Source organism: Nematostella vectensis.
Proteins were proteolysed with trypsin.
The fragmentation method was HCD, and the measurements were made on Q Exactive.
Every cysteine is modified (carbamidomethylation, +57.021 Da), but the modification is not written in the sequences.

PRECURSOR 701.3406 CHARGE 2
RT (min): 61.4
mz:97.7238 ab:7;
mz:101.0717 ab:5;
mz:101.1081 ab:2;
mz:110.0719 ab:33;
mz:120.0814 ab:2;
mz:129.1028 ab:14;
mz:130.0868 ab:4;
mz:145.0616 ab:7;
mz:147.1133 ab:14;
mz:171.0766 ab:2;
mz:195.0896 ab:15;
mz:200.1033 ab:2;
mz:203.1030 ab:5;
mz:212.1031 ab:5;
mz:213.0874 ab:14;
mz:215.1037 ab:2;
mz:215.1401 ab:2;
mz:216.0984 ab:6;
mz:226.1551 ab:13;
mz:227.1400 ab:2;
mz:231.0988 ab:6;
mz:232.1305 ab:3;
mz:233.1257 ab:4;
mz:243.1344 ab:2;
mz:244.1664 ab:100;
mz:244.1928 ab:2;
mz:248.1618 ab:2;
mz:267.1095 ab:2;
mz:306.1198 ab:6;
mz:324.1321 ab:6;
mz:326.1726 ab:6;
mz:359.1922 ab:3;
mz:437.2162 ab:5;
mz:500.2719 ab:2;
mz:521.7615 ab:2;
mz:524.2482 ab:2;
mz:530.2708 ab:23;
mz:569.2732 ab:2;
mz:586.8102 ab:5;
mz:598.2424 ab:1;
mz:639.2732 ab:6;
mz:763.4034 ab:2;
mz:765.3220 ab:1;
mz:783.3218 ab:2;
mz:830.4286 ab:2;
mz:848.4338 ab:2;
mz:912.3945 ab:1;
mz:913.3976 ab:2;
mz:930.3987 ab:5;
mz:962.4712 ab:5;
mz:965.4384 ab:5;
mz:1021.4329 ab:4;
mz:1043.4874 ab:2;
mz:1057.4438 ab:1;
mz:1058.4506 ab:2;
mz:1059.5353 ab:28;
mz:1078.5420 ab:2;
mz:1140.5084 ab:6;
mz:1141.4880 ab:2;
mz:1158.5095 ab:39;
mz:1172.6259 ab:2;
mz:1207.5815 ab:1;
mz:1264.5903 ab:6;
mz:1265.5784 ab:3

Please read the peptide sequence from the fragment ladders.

Precursor (2+) at m/z 701.3406: neutral mass 1400.667 Da.

y series, read from the C-terminus, beginning at water plus a proton (19.018):
y1 147.1133: +128.0955 = K
y2 244.1664: +97.0531 = P
y3 359.1922: +115.0258 = D
y? 763.4034: +404.2112 = a gap, left open
y? 1078.5420: +315.1386 = a gap that fits E + W (order open)
y? 1207.5815: +129.0395 = E
y? 1264.5903: +57.0088 = G
Going from the last y ion to the whole peptide (MH+): 137.08 = H

b series, reading in from the N-terminus, initial value a proton (1.007):
b2 195.0896: +194.0823 = a gap that fits G + H (order open)
b3 324.1321: +129.0425 = E
b4 437.2162: +113.0841 = L/I
b5 524.2482: +87.0320 = S
b6 639.2732: +115.0250 = D
b8 783.3218: +144.0486 = a gap that fits G + S (order open)
b9 930.3987: +147.0769 = F
b10 1043.4874: +113.0887 = L/I
b11 1158.5095: +115.0221 = D
Final b -> MH+ less water: 225.15 = a gap that fits K + P (order open)

The steps fix HGELSD[gap 144.0486]FLDPK, where a mass stands for residues that they leave open. Each L may be isoleucine.

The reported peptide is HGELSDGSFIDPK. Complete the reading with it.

- GS: calculated 144.053, observed 144.0486
Peptide mass: 1400.657 Da (calculated).

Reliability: secure
Interpreted peaks:
- 101.1081: K immonium
- 110.0719: H immonium
- 120.0814: F immonium
- 129.1028: y1-H2O
- 130.0868: y1-NH3
- 145.0616: internal GS
- 147.1133: y1
- 195.0896: b2
- 213.0874: internal DP
- 215.1401: internal EL-CO
- 226.1551: y2-H2O
- 227.1400: y2-NH3
- 243.1344: internal EL
- 244.1664: y2
- 306.1198: b3-H2O
- 324.1321: b3
- 326.1726: internal IDP
- 359.1922: y3
- 437.2162: b4
- 524.2482: b5
- 639.2732: b6
- 763.4034: y7
- 765.3220: b8-H2O
- 783.3218: b8
- 912.3945: b9-H2O
- 913.3976: b9-H2O isotope
- 930.3987: b9
- 1043.4874: b10
- 1078.5420: y10
- 1140.5084: b11-H2O
- 1158.5095: b11
- 1207.5815: y11
- 1264.5903: y12